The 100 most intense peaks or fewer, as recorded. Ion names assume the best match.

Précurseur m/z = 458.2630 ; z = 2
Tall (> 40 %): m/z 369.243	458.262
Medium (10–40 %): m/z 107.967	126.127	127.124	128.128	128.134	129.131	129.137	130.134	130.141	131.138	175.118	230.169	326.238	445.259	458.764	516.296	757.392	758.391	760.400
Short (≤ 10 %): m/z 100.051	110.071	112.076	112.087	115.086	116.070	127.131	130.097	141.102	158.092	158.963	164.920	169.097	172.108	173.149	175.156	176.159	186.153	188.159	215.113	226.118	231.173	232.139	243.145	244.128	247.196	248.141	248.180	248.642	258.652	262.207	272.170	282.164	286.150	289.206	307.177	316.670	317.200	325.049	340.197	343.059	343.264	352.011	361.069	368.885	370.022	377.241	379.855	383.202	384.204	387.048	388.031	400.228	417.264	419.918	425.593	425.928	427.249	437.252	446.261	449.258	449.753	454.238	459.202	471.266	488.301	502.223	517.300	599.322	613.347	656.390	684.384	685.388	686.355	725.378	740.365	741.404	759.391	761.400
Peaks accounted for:
175.118 y1 +R
232.139 y2 +G
400.228 y4 +PA
471.266 y5 +A
599.322 y6 +Q
317.200 b1 +(tmt)-S
445.259 b2 +Q
516.296 b3 +A
613.347 b4 +P
684.384 b5 +A
741.404 b6 +G
158.092 y1-NH3
215.113 y2-NH3
286.150 y3-NH3
383.202 y4-NH3
454.238 y5-NH3
427.249 b2-H2O
289.206 a1
417.264 a2
488.301 a3
656.390 a5
449.258 precursor-H2O^2+
449.753 precursor-NH3^2+
458.262 precursor^2+
226.118 int. PAG
112.087 imm R-NH3
230.169 tag ion
126.127 reporter ion
127.124 reporter ion
127.131 reporter ion
128.128 reporter ion
128.134 reporter ion
129.131 reporter ion
129.137 reporter ion
130.134 reporter ion
130.141 reporter ion
131.138 reporter ion
231.173 tag ion isotope
384.204 y4-NH3 isotope
446.261 b2 isotope
458.764 precursor^2+ isotope
517.300 b3 isotope
685.388 b5 isotope
Leading candidate: (tmt)-SQAPAGR - 99%
Elemental formula: C35[13C]4H67N12[15N]O12
Calculated mass: 914.5137 Da
Bond coverage: 6 of 6
Precursor neutral mass: 914.511 Da

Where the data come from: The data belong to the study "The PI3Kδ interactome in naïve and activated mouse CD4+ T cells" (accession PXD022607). The sample was obtained from Mus musculus. Sample conditions: material: CD4+ T cell blasts; extract: streptavidin affinity purification; mixed: p110δ-AviTag vs control pull-down, unstimulated vs TCR-stimulated. Digest: trypsin. Fragment spectra were generated by HCD and measured on Q Exactive Plus.